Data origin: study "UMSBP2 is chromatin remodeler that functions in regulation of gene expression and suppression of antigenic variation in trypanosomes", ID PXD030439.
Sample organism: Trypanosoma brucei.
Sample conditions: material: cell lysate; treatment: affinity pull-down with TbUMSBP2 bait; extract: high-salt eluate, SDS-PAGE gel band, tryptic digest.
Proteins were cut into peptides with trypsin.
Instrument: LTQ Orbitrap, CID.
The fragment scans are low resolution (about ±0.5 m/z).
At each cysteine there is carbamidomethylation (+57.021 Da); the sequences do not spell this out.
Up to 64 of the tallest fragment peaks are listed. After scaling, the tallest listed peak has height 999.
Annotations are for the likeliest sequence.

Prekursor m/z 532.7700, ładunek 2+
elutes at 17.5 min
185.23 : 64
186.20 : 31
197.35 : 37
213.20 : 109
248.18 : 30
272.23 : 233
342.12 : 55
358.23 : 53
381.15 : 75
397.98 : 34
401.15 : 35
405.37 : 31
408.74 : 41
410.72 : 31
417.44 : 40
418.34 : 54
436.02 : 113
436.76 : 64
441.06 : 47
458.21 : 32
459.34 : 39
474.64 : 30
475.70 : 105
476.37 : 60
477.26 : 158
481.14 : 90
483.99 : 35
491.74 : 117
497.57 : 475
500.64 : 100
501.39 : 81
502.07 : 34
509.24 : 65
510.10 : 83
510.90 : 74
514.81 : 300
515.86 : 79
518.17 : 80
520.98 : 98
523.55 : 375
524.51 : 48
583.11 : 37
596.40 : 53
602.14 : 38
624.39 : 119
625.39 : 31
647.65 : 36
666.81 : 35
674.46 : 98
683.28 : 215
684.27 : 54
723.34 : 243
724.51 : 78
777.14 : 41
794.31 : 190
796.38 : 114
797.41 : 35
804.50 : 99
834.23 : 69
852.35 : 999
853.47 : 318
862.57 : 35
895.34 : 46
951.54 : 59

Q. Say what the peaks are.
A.
m/z 477.26: y5
m/z 624.39: y6
m/z 723.34: y7
m/z 852.35: y8
m/z 951.54: y9
m/z 213.20: b2
m/z 804.50: b7
m/z 459.34: y5-18
m/z 185.23: a2
m/z 523.55: precursor-18(2+)
m/z 625.39: y6 isotope
m/z 724.51: y7 isotope
m/z 853.47: y8 isotope

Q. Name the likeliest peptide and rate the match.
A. LVEVM(+15.99)SEGGK - very strong

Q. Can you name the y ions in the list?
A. y5, y6, y7, y8 and y9.

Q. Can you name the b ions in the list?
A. b2 and b7.

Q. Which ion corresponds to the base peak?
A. The m/z 852.35 peak is y8, meaning the last 8 residues (EVMSEGGK), charge 1+.